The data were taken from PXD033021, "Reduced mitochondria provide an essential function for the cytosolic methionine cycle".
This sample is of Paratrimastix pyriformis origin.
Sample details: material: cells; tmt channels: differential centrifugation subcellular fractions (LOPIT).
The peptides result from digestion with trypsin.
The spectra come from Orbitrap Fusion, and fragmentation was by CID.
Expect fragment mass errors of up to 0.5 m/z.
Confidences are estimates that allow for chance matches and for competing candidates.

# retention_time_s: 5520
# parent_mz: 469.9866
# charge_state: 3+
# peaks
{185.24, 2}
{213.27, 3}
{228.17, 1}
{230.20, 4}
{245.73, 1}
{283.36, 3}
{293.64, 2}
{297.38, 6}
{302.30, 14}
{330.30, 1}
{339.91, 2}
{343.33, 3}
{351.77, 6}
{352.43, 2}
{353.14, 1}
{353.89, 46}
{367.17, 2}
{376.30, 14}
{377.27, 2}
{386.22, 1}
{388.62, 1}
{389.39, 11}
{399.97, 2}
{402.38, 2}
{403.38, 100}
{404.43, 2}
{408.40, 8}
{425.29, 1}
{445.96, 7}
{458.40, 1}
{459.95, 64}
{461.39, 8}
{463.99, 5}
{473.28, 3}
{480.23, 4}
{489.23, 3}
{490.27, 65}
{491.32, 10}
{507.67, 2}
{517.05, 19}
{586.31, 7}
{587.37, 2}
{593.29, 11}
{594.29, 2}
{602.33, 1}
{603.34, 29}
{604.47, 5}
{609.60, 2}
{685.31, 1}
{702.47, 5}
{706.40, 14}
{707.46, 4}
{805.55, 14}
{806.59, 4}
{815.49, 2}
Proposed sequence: (tmt)-HIILVLNK(tmt) 0.99
Molecular formula: C61[13C]8H120N14[15N]2O14
Theoretical neutral mass: 1406.9379 Da
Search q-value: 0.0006
Protein match: Nucleolar GTP-binding protein 2 (PAPYR_4925, A0ABQ8UL22)
Location: 265-272
Taxon: Paratrimastix pyriformis
Order not shown by the fragments: none
Explained peaks: 376.30 is y_1+; 490.27 is y_2+; 603.34 is y_3+; 302.30 is y_3++; 702.47 is y_4+; 351.77 is y_4++; 815.49 is y_5+; 408.40 is y_5++; 367.17 is b_1+; 480.23 is b_2+; 593.29 is b_3+; 706.40 is b_4+; 353.89 is b_4++; 805.55 is b_5+; 403.38 is b_5++; 459.95 is b_6++; 517.05 is b_7++; 473.28 is y_2-NH3+; 586.31 is y_3-NH3+; 377.27 is y_1+ isotope; 491.32 is y_2+ isotope; 587.37 is y_3-NH3+ isotope; 594.29 is b_3+ isotope; 604.47 is y_3+ isotope; 707.46 is b_4+ isotope; 806.59 is b_5+ isotope